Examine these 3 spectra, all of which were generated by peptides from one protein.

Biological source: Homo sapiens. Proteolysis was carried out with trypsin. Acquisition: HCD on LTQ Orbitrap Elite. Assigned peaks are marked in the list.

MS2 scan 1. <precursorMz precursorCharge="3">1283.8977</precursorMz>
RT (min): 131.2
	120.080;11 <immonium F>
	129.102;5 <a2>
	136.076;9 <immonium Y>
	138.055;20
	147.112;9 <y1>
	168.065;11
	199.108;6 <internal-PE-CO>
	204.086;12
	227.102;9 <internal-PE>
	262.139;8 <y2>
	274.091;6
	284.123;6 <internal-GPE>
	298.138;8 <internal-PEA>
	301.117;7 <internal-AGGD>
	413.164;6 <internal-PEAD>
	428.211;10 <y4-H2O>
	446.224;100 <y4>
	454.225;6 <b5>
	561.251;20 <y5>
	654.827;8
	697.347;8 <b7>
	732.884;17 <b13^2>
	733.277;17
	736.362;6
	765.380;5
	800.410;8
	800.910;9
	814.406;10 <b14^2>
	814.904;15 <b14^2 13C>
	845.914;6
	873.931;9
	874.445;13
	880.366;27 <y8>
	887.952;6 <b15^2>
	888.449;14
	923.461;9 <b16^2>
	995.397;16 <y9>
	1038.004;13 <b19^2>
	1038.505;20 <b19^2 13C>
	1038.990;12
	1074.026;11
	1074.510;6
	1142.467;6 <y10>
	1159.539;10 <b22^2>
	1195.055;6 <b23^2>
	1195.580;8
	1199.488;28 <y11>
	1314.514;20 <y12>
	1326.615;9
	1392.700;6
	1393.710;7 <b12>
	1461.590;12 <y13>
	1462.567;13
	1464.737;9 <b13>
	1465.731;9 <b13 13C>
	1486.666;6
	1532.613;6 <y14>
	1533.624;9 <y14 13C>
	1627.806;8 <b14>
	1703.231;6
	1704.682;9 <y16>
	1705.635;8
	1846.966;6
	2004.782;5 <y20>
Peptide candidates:
1. VGPEADKYRLTYAYFAGGDAGDAFDGFDFGDDPSDK | confident, 99%

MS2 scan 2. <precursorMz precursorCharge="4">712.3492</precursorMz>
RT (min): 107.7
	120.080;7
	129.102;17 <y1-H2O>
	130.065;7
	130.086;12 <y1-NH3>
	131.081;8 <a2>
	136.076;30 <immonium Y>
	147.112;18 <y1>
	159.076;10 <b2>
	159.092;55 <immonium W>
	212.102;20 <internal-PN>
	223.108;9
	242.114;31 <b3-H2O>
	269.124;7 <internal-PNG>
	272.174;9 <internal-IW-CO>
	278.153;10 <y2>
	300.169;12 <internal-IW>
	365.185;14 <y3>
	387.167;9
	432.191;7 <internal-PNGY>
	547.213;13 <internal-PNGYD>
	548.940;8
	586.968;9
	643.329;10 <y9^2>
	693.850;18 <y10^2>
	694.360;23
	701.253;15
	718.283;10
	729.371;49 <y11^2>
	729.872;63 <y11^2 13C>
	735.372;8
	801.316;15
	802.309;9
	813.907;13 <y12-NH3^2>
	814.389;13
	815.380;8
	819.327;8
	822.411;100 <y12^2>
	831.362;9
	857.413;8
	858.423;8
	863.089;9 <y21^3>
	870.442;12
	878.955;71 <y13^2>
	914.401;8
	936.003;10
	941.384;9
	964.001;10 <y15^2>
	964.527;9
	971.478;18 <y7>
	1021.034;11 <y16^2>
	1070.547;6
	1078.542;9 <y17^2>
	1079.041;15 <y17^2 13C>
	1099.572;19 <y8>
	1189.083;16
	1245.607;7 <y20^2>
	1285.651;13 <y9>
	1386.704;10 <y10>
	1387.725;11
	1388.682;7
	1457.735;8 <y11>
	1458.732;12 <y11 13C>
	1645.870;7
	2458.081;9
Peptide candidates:
1. ASTPNGYDNGIIWATWKTRWYSMK | confident, 99%

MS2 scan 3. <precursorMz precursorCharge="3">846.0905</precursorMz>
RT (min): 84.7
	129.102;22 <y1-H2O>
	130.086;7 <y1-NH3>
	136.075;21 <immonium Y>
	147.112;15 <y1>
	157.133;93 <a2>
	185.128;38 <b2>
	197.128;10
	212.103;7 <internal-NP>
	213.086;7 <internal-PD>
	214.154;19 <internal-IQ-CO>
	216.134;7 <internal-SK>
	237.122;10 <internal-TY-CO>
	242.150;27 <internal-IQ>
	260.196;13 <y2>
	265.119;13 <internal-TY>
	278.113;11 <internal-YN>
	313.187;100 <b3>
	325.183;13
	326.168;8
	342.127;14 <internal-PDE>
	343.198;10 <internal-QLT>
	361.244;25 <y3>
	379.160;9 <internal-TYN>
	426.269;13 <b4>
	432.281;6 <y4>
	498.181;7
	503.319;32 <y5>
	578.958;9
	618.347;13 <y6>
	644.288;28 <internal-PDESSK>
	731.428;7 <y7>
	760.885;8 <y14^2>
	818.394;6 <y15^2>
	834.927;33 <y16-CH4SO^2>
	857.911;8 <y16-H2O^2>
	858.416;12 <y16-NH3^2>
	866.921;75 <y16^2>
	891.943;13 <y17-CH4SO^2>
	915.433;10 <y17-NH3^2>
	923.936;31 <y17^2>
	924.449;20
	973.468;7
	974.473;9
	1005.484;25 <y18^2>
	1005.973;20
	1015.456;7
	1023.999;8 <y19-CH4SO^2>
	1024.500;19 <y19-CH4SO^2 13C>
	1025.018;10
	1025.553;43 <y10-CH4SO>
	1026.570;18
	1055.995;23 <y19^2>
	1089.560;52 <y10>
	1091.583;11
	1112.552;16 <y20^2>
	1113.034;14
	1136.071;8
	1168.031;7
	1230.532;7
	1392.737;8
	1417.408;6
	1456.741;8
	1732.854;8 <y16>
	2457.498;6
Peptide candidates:
1. AIQLTYNPDESSKPNM(ox)IDAATLK | confident, 99%

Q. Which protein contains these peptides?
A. Fibrinogen gamma chain (FGG, P02679).

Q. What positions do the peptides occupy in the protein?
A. AIQLTYNPDESSKPNMIDAATLK (89-111), VGPEADKYRLTYAYFAGGDAGDAFDGFDFGDDPSDK (293-328), ASTPNGYDNGIIWATWKTRWYSMK (383-406).

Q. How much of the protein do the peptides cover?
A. 18%, that is 83 of 453 residues.